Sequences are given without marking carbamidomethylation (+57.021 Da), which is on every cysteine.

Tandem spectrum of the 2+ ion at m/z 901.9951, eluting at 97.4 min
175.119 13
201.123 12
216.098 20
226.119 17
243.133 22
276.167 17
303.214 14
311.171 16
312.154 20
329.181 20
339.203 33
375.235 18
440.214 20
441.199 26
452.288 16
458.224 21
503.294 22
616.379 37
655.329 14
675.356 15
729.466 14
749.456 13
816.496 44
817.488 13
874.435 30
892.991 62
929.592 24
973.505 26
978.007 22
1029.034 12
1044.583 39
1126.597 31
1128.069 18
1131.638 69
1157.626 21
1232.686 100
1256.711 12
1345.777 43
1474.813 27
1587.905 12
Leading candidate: QSLELTSDLSILQVTR
Probability correct: 0.99
Molecular formula: C77H135N21O28
Calculated mass: 1801.9785 Da
Mass error: -1.6 ppm
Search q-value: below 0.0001
Neutral mass: 1801.976 Da
Marked peaks: y1 175.119 | internal SL 201.123 | b2 216.098 | internal LE 243.133 | y2 276.167 | b3-H2O 311.171 | b3-NH3 312.154 | b3 329.181 | y3 375.235 | b4-H2O 440.214 | b4-NH3 441.199 | b4 458.224 | y4 503.294 | y5 616.379 | b6-NH3 655.329 | y6 729.466 | y7 816.496 | parent-H2O++ 892.991 | y10 1131.638 | y11 1232.686 | y12 1345.777 | y13 1474.813 | y14 1587.905

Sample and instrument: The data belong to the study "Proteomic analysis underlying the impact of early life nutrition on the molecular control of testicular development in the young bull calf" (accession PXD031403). Sample: Bos taurus. Experimental condition: material: testes parenchyma. The sample was digested using trypsin. Instrument and fragmentation method: Q Exactive, HCD.